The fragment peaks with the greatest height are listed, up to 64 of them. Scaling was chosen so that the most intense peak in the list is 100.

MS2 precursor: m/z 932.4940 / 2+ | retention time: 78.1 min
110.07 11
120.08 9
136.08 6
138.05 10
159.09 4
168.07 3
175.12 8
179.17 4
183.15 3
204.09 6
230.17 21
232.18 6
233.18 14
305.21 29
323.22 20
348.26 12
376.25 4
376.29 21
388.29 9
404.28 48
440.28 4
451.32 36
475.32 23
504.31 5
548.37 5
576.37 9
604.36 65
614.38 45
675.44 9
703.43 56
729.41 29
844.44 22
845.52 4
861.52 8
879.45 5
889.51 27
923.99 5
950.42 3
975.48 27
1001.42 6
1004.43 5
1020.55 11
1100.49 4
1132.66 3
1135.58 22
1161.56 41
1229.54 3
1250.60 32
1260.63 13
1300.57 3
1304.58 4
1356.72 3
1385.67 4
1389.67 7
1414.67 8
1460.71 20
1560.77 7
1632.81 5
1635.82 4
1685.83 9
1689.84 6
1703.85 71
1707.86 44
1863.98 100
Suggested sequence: (tmtpro)-VAEVWMDDYK(tmtpro) [confident]
Modifications: a TMTpro tag on the N-terminus and a TMTpro tag on K10
Elemental formula: C73[13C]14H132N14[15N]4O24S
Matched intensity: 67%
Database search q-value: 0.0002
Source protein: Polypeptide N-acetylgalactosaminyltransferase (Galnt17, A0A9K3Y768)
Location: 401-410
Taxon: Rattus norvegicus
Stretches of unproven order: none
Interpreted peaks:
- p, 1863.98
- b3, 604.36
- b4, 703.43
- b1, 404.28
- y2, 614.38
- y6, 1161.56
- y1, 451.32
- b8, 1250.60
- whole tag, 305.21
- y3, 729.41
- b5, 889.51
- y5, 975.48
- b2, 475.32
- y4, 844.44
- b7, 1135.58
- a1, 376.29
- y9, 1460.71
- y7, 1260.63
- b6, 1020.55
- a4, 675.44
- a3, 576.37
- a5, 861.52
- y8, 1389.67
- Y immonium, 136.08
- p-17^2, 923.99
- W immonium, 159.09

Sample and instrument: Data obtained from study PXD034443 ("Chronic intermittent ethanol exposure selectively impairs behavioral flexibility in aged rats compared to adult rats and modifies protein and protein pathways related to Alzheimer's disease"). Species: Rattus norvegicus. Digestion was done with trypsin. Recorded on Q Exactive HF.